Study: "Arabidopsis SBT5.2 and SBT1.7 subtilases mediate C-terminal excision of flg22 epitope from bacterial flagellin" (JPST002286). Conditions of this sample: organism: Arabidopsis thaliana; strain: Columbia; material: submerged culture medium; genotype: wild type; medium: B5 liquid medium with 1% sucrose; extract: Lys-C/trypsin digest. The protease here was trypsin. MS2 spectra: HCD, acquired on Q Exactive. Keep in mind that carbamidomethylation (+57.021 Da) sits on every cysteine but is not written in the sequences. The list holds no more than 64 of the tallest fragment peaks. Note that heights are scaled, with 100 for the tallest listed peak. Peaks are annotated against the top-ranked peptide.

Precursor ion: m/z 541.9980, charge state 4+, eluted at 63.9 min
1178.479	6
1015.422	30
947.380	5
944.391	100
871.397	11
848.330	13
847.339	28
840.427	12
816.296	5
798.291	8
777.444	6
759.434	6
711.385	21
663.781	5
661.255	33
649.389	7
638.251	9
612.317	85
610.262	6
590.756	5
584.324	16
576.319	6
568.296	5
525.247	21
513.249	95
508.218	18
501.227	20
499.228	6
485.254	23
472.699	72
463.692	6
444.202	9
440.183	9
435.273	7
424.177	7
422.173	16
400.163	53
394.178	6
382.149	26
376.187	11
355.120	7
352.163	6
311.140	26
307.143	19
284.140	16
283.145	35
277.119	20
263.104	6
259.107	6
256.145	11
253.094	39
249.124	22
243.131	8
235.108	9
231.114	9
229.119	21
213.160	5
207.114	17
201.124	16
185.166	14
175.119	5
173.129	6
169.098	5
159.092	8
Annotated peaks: Imm-W 159.092, internal-AP 169.098, internal-IV-CO 185.166, internal-VE-CO 201.124, internal-YA-CO 207.114, internal-IV 213.160, internal-VE 229.119, internal-YA 235.108, internal-EF-CO 249.124, b2 253.094, internal-PW-CO 256.145, internal-EF-H2O 259.107, internal-DF 263.104, internal-EF 277.119, internal-FY-CO 283.145, internal-PW 284.140, y2 307.143, internal-FY 311.140, internal-CGH 355.120, internal-DFI 376.187, b3-H2O 382.149, b3 400.163, internal-EFY-H2O 422.173, y6^2 424.177, internal-EFY 440.183, y3 444.202, y7^2 472.699, a4 485.254, y4 501.227, y8^2 508.218, b4 513.249, a5 584.324, b5 612.317, internal-PWCGH 638.251, y5 661.255, b6 711.385, b7 840.427, y6 847.339, y7 944.391, y8 1015.422
Ranking: {"HDFIVVEFYAPWCGHCK": 0.99}
Molecular formula: C101H137N25O25S2; Precursor mass error: -1.4 ppm; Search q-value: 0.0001; Order not shown by the fragments: H1-D2, F8-Y9, C16-K17